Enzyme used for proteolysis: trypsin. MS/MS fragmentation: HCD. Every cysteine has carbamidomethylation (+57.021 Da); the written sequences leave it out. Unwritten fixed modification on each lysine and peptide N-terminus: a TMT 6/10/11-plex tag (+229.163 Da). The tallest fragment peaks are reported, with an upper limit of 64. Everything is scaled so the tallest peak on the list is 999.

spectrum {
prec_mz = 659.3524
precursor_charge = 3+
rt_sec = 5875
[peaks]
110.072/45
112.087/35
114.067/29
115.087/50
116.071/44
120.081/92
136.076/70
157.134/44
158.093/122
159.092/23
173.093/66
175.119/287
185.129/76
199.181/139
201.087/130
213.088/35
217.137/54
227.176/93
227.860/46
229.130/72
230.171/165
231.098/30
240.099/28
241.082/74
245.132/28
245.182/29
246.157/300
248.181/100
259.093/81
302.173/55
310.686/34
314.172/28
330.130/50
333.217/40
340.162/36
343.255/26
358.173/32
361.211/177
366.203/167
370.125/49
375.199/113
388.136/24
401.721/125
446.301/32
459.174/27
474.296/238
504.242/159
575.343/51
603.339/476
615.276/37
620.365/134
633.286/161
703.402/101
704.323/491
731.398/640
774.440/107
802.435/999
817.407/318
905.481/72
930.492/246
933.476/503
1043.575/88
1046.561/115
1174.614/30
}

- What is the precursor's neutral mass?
  1975.035 Da, i.e. (m/z − 1.00728) × 3.

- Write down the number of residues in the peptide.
  Length: 15 residues.

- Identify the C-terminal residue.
  R = arginine.

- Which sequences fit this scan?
  1. MLEQAMILLAEEEAR, high

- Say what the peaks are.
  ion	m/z
y(1)	175.119
y(2)	246.157
y(3)	375.199
y(4)	504.242
y(5)	633.286
y(6)	704.323
y(7)	817.407
y(8)	930.492
y(9)	1043.575
y(10)	1174.614
b(1)	361.211
b(2)	474.296
b(3)	603.339
b(4)	731.398
b(5)	802.435
b(6)	933.476
b(7)	1046.561
y(1)-NH3	158.093
y(2)-NH3	229.130
y(3)-NH3	358.173
y(5)-H2O	615.276
a(1)	333.217
a(2)	446.301
a(3)	575.343
a(4)	703.402
a(5)	774.440
a(6)	905.481
internal-LA-CO	157.134
internal-AE-CO	173.093
internal-LA	185.129
internal-IL-CO	199.181
internal-AE	201.087
internal-MI-CO	217.137
internal-IL	227.176
internal-EE-CO	231.098
internal-EE-H2O	241.082
internal-MI	245.132
internal-EE	259.093
internal-LAE	314.172
internal-AEE	330.130
internal-EEE-H2O	370.125
internal-EEE	388.136
internal-AEEE	459.174
imm(R-NH3)	112.087
intact tag	230.171